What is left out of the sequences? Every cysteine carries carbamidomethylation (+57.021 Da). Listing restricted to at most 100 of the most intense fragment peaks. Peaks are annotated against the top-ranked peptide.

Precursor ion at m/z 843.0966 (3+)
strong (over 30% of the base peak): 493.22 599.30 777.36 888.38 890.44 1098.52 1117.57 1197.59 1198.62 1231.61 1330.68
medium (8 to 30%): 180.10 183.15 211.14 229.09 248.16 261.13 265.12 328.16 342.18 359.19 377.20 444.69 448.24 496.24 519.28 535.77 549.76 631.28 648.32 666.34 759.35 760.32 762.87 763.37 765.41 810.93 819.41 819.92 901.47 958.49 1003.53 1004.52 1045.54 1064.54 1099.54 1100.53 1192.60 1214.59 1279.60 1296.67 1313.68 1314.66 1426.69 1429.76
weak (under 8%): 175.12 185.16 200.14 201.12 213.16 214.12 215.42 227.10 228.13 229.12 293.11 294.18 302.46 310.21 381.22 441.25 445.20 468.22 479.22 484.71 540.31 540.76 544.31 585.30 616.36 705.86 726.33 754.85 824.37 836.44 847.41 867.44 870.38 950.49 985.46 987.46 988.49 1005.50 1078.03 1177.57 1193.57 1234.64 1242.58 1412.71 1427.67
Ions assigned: 248.16 (y2 +TK), 377.20 (y3 +E), 448.24 (y4 +A), 519.28 (y5 +A), 648.32 (y6 +E), 777.36 (y7 +E), 890.44 (y8 +I), 1003.53 (y9 +L), 1117.57 (y10 +N), 1231.61 (y11 +N), 1330.68 (y12 +V), 1429.76 (y13 +V), 468.22 (b4), 631.28 (b5 +Y), 760.32 (b6 +E), 888.38 (b7 +Q), 444.69 (b7²⁺), 493.22 (b8²⁺ +P), 1098.52 (b9 +L), 549.76 (b9²⁺), 1197.59 (b10 +V), 599.30 (b10²⁺), 1296.67 (b11 +V), 705.86 (b12²⁺ +N), 762.87 (b13²⁺ +N), 819.41 (b14²⁺ +L), 359.19 (y3-H2O), 180.10 (y3-H2O²⁺), 759.35 (y7-H2O), 1100.53 (y10-NH3), 1214.59 (y11-NH3), 1313.68 (y12-NH3), 1412.71 (y13-NH3), 870.38 (b7-H2O), 484.71 (b8-NH3²⁺), 540.76 (b9-H2O²⁺), 867.44 (b15-NH3²⁺), 183.15 (int PL-CO), 185.16 (int LV-CO), 200.14 (int NL-CO), 211.14 (int PL), 213.16 (int LV), 214.12 (int VN), 228.13 (int NL), 229.09 (int NN), 265.12 (int YE-CO), 293.11 (int YE), 310.21 (int PLV), 328.16 (int VNN), 342.18 (int NNL), 441.25 (int VNNL), 819.92 (b14²⁺ M+1)
Interpretation: TTQHYEQPLVVNNLIEEAAETK
Reliability: 0.99
Other possibilities: n/a
Calculated monoisotopic mass: 2526.2602 Da | Bond coverage: 17 of 21 | Precursor neutral mass: 2526.268 Da
Probably mixed in: IM(+15.99)FSFSGPAASELSAR (2+), giving 175.12 (y1), 261.13 (b2), 901.47 (y9), 958.49 (y10), 1192.60 (y12), 1426.69 (y14)

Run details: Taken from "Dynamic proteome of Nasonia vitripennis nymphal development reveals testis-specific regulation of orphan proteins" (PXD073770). The sample is from Nasonia vitripennis. Protein cleavage by trypsin. Source instrument: Q Exactive HF.